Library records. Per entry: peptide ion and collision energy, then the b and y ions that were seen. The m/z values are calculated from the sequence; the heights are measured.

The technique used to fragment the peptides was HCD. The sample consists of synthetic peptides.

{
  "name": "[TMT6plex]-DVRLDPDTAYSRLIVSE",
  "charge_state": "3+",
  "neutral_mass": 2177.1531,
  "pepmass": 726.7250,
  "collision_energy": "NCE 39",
  "data": [[148.060, 30, "y1"], [235.092, 60, "y2"], [300.687, 150, "b3²⁺"], [345.197, 210, "b1"], [357.229, 20, "b4²⁺"], [414.742, 1000, "b5²⁺"], [444.266, 40, "b2"], [520.782, 100, "b7²⁺"], [571.306, 10, "b8²⁺"], [606.825, 50, "b9²⁺"], [688.356, 40, "b10²⁺"], [731.872, 20, "b11²⁺"], [803.462, 10, "y7"], [828.478, 30, "b5"], [917.489, 60, "y16²⁺"], [966.525, 40, "y8"], [1037.563, 20, "y9"], [1138.610, 130, "y10"], [1350.690, 190, "y12"]]
}

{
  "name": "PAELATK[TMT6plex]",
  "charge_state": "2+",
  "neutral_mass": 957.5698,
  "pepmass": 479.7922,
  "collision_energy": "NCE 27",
  "data": [[169.097, 540, "b2"], [298.140, 620, "b3"], [376.276, 510, "y1"], [411.224, 390, "b4"], [477.323, 1000, "y2"], [482.261, 150, "b5"], [548.361, 960, "y3"], [661.445, 400, "y4"], [790.487, 410, "y5"], [861.524, 140, "y6"]]
}

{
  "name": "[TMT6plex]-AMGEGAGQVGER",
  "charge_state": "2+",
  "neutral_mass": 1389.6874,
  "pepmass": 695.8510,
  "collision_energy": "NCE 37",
  "data": [[175.119, 1000, "y1"], [301.207, 867, "b1"], [361.183, 133, "y3"], [432.248, 400, "b2"], [460.251, 133, "y4"], [489.269, 200, "b3"], [618.312, 467, "b4"], [645.331, 133, "y6"], [675.333, 400, "b5"], [716.369, 67, "y7"], [746.370, 533, "b6"], [773.390, 733, "y8"], [803.392, 400, "b7"], [902.433, 133, "y9"], [931.451, 867, "b8"], [959.454, 600, "y10"], [1030.519, 267, "b9"], [1087.540, 200, "b10"], [1090.495, 800, "y11"], [1216.583, 400, "b11"]]
}

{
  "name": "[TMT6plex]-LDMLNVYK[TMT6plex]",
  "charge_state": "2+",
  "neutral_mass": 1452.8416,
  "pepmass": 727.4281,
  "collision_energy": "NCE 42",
  "data": [[343.254, 210, "b1"], [376.276, 400, "y1"], [458.281, 1000, "b2"], [539.339, 360, "y2"], [589.322, 360, "b3"], [638.407, 120, "y3"], [702.406, 210, "b4"], [752.450, 140, "y4"], [816.449, 400, "b5"], [865.534, 60, "y5"], [915.517, 110, "b6"], [996.575, 50, "y6"], [1078.580, 30, "b7"], [1111.602, 40, "y7"]]
}

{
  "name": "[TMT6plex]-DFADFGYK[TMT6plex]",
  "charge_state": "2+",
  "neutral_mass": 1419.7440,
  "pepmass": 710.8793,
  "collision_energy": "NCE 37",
  "data": [[345.197, 600, "b1"], [376.276, 350, "y1"], [492.266, 280, "b2"], [539.339, 160, "y2"], [563.303, 190, "b3"], [596.361, 320, "y3"], [678.330, 1000, "b4"], [743.429, 590, "y4"], [825.398, 200, "b5"], [858.456, 160, "y5"], [882.419, 240, "b6"], [929.493, 140, "y6"], [1045.483, 110, "b7"], [1076.561, 200, "y7"]]
}

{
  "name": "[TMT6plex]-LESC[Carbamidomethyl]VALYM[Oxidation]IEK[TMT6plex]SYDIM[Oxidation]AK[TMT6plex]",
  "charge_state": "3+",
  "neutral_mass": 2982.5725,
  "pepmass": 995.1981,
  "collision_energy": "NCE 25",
  "data": [[343.254, 190, "b1"], [376.276, 180, "y1"], [447.313, 100, "y2"], [472.297, 200, "b2"], [559.329, 50, "b3"], [594.348, 110, "y3"], [707.432, 730, "y4"], [715.410, 360, "y8²⁺"], [719.360, 60, "b4"], [779.931, 90, "y9²⁺"], [818.428, 150, "b5"], [822.459, 120, "y5"], [836.473, 80, "y10²⁺"], [889.465, 120, "b6"], [909.991, 50, "y11²⁺"], [956.520, 290, "b12²⁺"], [985.523, 180, "y6"], [991.523, 110, "y12²⁺"], [1000.036, 130, "b13²⁺"], [1002.549, 160, "b7"], [1048.065, 60, "y13²⁺"], [1072.555, 190, "y7"], [1081.568, 140, "b14²⁺"], [1083.583, 150, "y14²⁺"], [1133.117, 70, "y15²⁺"], [1139.081, 1000, "b15²⁺"], [1165.612, 100, "b8"], [1195.623, 130, "b16²⁺"], [1213.133, 50, "y16²⁺"], [1256.649, 120, "y17²⁺"], [1269.141, 60, "b17²⁺"], [1304.659, 100, "b18²⁺"], [1321.170, 140, "y18²⁺"], [1554.775, 70, "b11"]]
}

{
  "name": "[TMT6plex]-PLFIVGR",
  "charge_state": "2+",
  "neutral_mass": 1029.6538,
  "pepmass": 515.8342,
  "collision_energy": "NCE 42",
  "data": [[175.119, 630, "y1"], [232.140, 120, "y2"], [327.223, 20, "b1"], [331.209, 130, "y3"], [440.307, 490, "b2"], [444.293, 130, "y4"], [587.375, 1000, "b3"], [591.361, 160, "y5"], [700.460, 400, "b4"], [704.445, 130, "y6"], [799.528, 80, "b5"]]
}

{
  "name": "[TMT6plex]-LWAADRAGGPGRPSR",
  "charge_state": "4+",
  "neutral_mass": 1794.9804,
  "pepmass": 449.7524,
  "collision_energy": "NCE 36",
  "data": [[175.119, 1000, "y1"], [180.106, 120, "y3²⁺"], [262.151, 150, "y2"], [335.193, 50, "y6²⁺"], [337.525, 610, "y10³⁺"], [343.254, 580, "b1"], [359.204, 740, "y3"], [363.704, 50, "y7²⁺"], [392.215, 240, "y8²⁺"], [423.225, 120, "y13³⁺"], [427.733, 550, "y9²⁺"], [471.772, 130, "b6²⁺"], [479.935, 190, "b12³⁺"], [485.252, 340, "y14³⁺"], [505.784, 90, "y10²⁺"], [507.290, 70, "b7²⁺"], [512.286, 50, "b13³⁺"], [515.305, 70, "y4"], [529.334, 580, "b2"], [541.297, 120, "b14³⁺"], [564.312, 670, "b9²⁺"], [600.371, 440, "b3"], [634.334, 120, "y13²⁺"], [641.349, 180, "b11²⁺"], [671.408, 120, "b4"], [727.374, 200, "y14²⁺"], [786.435, 290, "b5"]]
}

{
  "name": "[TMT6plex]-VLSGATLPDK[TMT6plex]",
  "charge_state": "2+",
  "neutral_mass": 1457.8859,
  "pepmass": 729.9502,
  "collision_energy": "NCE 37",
  "data": [[329.239, 620, "b1"], [376.276, 840, "y1"], [442.323, 340, "b2"], [491.303, 40, "y2"], [529.355, 170, "b3"], [586.376, 160, "b4"], [588.355, 1000, "y3"], [657.413, 270, "b5"], [701.440, 170, "y4"], [758.461, 480, "b6"], [802.487, 110, "y5"], [871.545, 270, "b7"], [873.524, 60, "y6"], [930.546, 110, "y7"], [1017.578, 170, "y8"], [1083.625, 140, "b9"], [1130.662, 180, "y9"]]
}

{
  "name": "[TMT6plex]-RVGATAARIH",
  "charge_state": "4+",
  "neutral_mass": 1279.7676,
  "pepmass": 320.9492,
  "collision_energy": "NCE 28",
  "data": [[156.077, 730, "y1"], [193.639, 60, "b1²⁺"], [248.653, 30, "y4²⁺"], [269.161, 60, "y2"], [271.684, 60, "b3²⁺"], [284.172, 40, "y5²⁺"], [307.203, 150, "b4²⁺"], [334.696, 60, "y6²⁺"], [338.212, 1000, "b8³⁺"], [357.727, 210, "b5²⁺"], [375.907, 70, "b9³⁺"], [393.245, 150, "b6²⁺"], [398.725, 30, "y8²⁺"], [425.262, 110, "y3"], [428.764, 160, "b7²⁺"], [496.299, 250, "y4"], [506.814, 30, "b8²⁺"], [567.336, 180, "y5"], [668.384, 80, "y6"], [714.446, 30, "b5"]]
}

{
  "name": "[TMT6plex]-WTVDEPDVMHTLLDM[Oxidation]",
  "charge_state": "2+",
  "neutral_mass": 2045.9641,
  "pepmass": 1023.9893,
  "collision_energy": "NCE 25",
  "data": [[166.053, 30, "y1"], [281.080, 70, "y2"], [394.164, 60, "y3"], [416.250, 90, "b1"], [507.248, 70, "y4"], [517.297, 50, "b2"], [608.296, 110, "y5"], [616.366, 60, "b3"], [720.345, 310, "b10²⁺"], [731.393, 390, "b4"], [745.355, 160, "y6"], [770.869, 710, "b11²⁺"], [827.411, 690, "b12²⁺"], [860.435, 180, "b5"], [876.395, 80, "y7"], [883.953, 760, "b13²⁺"], [941.466, 1000, "b14²⁺"], [975.464, 60, "y8"], [1072.515, 120, "b7"], [1171.583, 100, "b8"], [1187.543, 60, "y10"], [1302.624, 120, "b9"], [1316.586, 60, "y11"], [1439.683, 40, "b10"]]
}